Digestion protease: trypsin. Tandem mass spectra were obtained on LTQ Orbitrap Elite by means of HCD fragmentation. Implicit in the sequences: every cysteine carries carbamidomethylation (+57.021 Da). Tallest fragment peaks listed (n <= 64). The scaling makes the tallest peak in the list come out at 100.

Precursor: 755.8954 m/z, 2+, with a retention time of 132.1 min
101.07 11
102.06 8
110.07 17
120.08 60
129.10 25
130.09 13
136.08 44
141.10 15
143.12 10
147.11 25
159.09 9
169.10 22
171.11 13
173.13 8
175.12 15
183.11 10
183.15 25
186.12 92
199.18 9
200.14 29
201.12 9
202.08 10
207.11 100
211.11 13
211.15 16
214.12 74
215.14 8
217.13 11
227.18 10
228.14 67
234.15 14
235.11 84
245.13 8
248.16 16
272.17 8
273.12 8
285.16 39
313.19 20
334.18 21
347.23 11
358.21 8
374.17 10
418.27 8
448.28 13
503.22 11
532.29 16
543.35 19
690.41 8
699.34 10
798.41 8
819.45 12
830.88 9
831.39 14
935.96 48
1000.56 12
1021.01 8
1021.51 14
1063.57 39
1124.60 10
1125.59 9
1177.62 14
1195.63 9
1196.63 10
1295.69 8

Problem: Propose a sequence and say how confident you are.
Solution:
1. SFVNPFEELTVTK (0.99)

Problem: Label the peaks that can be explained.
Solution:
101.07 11 unknown
102.06 8 imm(E)
110.07 17 unknown
120.08 60 imm(F)
129.10 25 y1-H2O
130.09 13 y1-NH3
136.08 44 unknown
141.10 15 unknown
143.12 10 unknown
147.11 25 y1
159.09 9 unknown
169.10 22 unknown
171.11 13 unknown
173.13 8 unknown
175.12 15 unknown
183.11 10 unknown
183.15 25 unknown
186.12 92 unknown
199.18 9 unknown
200.14 29 unknown
201.12 9 unknown
202.08 10 unknown
207.11 100 a2
211.11 13 unknown
211.15 16 unknown
214.12 74 unknown
215.14 8 unknown
217.13 11 unknown
227.18 10 unknown
228.14 67 unknown
234.15 14 unknown
235.11 84 b2
245.13 8 unknown
248.16 16 y2
272.17 8 unknown
273.12 8 unknown
285.16 39 unknown
313.19 20 unknown
334.18 21 b3
347.23 11 y3
358.21 8 unknown
374.17 10 internal-PFE
418.27 8 unknown
448.28 13 y4
503.22 11 internal-PFEE
532.29 16 y9^2+
543.35 19 y5-H2O
690.41 8 y6
699.34 10 unknown
798.41 8 unknown
819.45 12 y7
830.88 9 unknown
831.39 14 unknown
935.96 48 unknown
1000.56 12 unknown
1021.01 8 unknown
1021.51 14 unknown
1063.57 39 y9
1124.60 10 unknown
1125.59 9 unknown
1177.62 14 y10
1195.63 9 unknown
1196.63 10 unknown
1295.69 8 unknown

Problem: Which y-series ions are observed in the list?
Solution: y1, y2, y3, y4, y6, y7, y9 and y10.

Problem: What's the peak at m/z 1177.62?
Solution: The peak at m/z 1177.62 is assigned to y10, which represents the last 10 residues (NPFEELTVTK), charge 1+.

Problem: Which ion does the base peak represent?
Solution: m/z 207.11 represents a2, namely the first 2 residues (SF), charge 1+, minus CO.

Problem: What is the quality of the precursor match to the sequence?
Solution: Calculated m/z: 755.8930; error: +3.1 ppm.